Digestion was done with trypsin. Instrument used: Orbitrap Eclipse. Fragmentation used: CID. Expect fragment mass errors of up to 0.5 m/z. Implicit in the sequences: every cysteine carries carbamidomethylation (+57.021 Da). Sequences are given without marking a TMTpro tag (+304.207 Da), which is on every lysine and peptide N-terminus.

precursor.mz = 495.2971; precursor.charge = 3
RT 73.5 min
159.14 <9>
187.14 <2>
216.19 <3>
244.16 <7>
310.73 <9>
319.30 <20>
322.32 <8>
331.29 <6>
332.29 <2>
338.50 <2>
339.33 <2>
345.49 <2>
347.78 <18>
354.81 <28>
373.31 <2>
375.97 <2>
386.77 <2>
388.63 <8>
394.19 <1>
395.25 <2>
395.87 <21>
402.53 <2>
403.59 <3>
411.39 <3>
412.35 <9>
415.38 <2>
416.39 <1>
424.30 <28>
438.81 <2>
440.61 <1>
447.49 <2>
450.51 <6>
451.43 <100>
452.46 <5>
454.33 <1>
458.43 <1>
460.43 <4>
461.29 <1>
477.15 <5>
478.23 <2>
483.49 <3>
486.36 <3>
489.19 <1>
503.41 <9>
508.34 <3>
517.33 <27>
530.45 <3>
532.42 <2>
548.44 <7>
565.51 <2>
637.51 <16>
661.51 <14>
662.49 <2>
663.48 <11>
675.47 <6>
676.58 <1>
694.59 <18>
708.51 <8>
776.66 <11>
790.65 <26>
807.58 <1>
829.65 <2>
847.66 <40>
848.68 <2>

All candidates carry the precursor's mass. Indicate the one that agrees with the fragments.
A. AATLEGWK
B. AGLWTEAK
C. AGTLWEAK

AATLEGWK, candidate A. Matches (b and y ions) = 12 for A, 2 for B and 2 for C.

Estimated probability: 99%
Assignments: 451.43 y1, 637.51 y2, 319.30 y2++, 694.59 y3, 347.78 y3++, 412.35 y4++, 447.49 b2, 548.44 b3, 661.51 b4, 331.29 b4++, 790.65 b5, 395.87 b5++, 847.66 b6, 424.30 b6++, 517.33 b7++, 530.45 b3-H2O, 322.32 b4-H2O++, 508.34 b7-H2O++, 159.14 immonium W, 452.46 y1 iso1, 662.49 b4 iso1, 848.68 b6 iso1